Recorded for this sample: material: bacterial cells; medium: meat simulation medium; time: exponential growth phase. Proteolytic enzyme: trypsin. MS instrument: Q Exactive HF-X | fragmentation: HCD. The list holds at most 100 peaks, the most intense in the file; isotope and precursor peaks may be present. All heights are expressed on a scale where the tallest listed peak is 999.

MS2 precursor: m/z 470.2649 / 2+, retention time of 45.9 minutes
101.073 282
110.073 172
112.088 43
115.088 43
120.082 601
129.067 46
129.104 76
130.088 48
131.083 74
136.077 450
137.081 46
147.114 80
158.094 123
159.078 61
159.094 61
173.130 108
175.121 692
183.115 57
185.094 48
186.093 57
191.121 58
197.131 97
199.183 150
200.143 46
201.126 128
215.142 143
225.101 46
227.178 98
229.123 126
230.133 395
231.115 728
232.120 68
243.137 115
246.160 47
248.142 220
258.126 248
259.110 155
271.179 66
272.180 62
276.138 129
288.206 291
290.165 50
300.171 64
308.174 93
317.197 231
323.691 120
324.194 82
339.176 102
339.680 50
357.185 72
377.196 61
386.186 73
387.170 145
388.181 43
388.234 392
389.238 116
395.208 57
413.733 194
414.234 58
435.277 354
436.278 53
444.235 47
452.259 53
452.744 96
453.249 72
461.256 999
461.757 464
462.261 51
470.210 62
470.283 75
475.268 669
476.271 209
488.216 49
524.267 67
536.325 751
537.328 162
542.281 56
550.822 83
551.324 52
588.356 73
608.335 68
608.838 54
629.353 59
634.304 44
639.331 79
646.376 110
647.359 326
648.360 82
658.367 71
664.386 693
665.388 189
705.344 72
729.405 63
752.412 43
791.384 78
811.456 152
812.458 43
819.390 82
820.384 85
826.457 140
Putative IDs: {"QFQTFLR": "probable, 90%"}
Modifications: none
Theoretical neutral mass: 938.4974 Da
Mass error: +19.0 ppm
Bonds covered: 6 of 6
Precursor neutral mass: 938.515 Da
Stretches of unproven order: none
Peak labels: 175.121 (y1) | 288.206 (y2) | 435.277 (y3) | 536.325 (y4) | 664.386 (y5) | 811.456 (y6) | 276.138 (b2) | 158.094 (y1-NH3) | 271.179 (y2-NH3) | 646.376 (y5-H2O) | 647.359 (y5-NH3) | 323.691 (y5-H2O^2+) | 258.126 (b2-H2O) | 259.110 (b2-NH3) | 386.186 (b3-H2O) | 387.170 (b3-NH3) | 488.216 (b4-NH3) | 634.304 (b5-H2O) | 101.073 (a1) | 248.142 (a2) | 461.256 (precursor-H2O^2+) | 112.088 (imm R-NH3) | 120.082 (imm F) | 324.194 (y5-H2O^2+ M+1) | 436.278 (y3 M+1) | 461.757 (precursor-H2O^2+ M+1) | 462.261 (precursor-H2O^2+ M+2) | 537.328 (y4 M+1) | 648.360 (y5-NH3 M+1) | 665.388 (y5 M+1) | 812.458 (y6 M+1)
Likely also present: GIHSFYNLSAAAR, 3+, precursor 469.58. Ions: 246.160 (y2) | 308.174 (b3) | 317.197 (y3) | 388.234 (y4) | 395.208 (b4) | 475.268 (y5) | 542.281 (b5) | 588.356 (y6) | 705.344 (b6) | 819.390 (b7)